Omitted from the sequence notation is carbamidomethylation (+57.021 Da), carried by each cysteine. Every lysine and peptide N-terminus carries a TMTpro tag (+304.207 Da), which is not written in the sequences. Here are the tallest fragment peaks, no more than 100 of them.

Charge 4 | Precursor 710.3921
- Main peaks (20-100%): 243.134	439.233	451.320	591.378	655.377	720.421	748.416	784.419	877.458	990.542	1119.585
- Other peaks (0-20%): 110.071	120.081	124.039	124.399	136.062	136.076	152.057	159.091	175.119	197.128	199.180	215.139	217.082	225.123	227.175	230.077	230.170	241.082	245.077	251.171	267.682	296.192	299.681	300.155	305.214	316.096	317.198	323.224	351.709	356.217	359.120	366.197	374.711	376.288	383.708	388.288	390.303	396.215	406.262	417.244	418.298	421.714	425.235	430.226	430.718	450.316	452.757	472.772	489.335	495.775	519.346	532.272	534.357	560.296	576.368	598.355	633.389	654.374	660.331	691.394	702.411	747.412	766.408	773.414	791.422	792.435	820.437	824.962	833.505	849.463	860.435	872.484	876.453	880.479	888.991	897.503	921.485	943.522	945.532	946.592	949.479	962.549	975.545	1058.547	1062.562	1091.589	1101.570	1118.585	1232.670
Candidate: IASDEEIQGTKDAVIQDLER
Confidence: 90%
Alternatives: none
Chemical formula: C109[13C]14H206N28[15N]4O43; Calculated monoisotopic mass: 2837.5268 Da; Error: +4.4 ppm; Matched intensity: 13%; Cleavages seen: 16 of 19; From protein: Palladin (PALLD, Q8WX93); Organism: Homo sapiens; Neutral mass: 2837.539 Da; Residues whose order the peaks leave open: G9-K11, L18-E19
Explained peaks: 175.12 [y1], 305.21 [cleaved tag], 390.30 [a1], 417.24 [y3], 418.30 [b1], 489.34 [b2], 532.27 [y4], 576.37 [b3], 660.33 [y5], 691.39 [b4], 773.41 [y6], 820.44 [b5], 824.96 [y12^2+], 872.48 [y7], 880.48 [y13-17^2+], 888.99 [y13^2+], 921.49 [a6], 943.52 [y8], 945.53 [y14^2+], 949.48 [b6], 1058.55 [y9], 1062.56 [b7]
Likely co-fragmented peptide: TLNDELEIIEGM[Oxidation]K, 3+, precursor 710.39. Ions: 451.32 [y1], 519.35 [b2], 598.36 [y2], 633.39 [b3], 655.38 [y3], 748.42 [b4], 784.42 [y4], 877.46 [b5], 897.50 [y5], 990.54 [b6], 1119.59 [b7], 1232.67 [b8]

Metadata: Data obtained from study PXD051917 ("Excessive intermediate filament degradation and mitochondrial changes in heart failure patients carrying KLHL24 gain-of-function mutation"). The sample was prepared from Homo sapiens. Digestion of the proteins employed trypsin. The mass spectrometer used was Orbitrap Exploris 480, with HCD as the fragmentation method.